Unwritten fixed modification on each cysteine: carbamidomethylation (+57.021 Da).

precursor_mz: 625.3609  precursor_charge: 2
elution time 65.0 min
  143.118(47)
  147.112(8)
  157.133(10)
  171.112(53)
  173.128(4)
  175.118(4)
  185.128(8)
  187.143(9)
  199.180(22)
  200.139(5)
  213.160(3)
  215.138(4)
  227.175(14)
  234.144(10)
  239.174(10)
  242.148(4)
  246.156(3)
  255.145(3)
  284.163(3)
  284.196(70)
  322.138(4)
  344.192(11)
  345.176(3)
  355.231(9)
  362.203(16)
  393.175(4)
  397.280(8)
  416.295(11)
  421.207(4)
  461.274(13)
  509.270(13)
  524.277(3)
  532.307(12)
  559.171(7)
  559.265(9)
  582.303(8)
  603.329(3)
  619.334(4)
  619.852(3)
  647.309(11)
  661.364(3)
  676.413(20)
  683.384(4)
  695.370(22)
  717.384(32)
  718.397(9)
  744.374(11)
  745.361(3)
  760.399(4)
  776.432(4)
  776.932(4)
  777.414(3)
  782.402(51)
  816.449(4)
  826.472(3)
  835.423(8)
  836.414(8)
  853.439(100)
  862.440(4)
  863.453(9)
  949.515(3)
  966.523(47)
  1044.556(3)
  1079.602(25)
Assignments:
147.112  y1+
234.144  y2+
362.203  y3+
461.274  y4+
532.307  y5+
695.370  y6+
782.402  y7+
853.439  y8+
966.523  y9+
1079.602  y10+
171.112  b2+
284.196  b3+
397.280  b4+
344.192  y3-H2O+
345.176  y3-NH3+
835.423  y8-H2O+
836.414  y8-NH3+
143.118  a2+
157.133  int(LA-CO)
185.128  int(LA)
199.180  int(LL-CO)
213.160  int(VL)
227.175  int(LL)
322.138  int(ASY)
393.175  int(ASYA)
421.207  int(SYAV)
Ranking: {"AVLLASYAVQSK": "99%"}
Modified residues: none
Error: -0.4 ppm
Species: Homo sapiens
Precursor neutral mass: 1248.707 Da
Residues whose order the peaks leave open: A1-V2

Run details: The sample was taken from Homo sapiens. Recorded for this sample: strain: NB4; material: cells; medium: RPMI-1640; method: label-free nanoLC-MS/MS, Q Exactive, Top10 HCD. MS2 fragmentation method: HCD.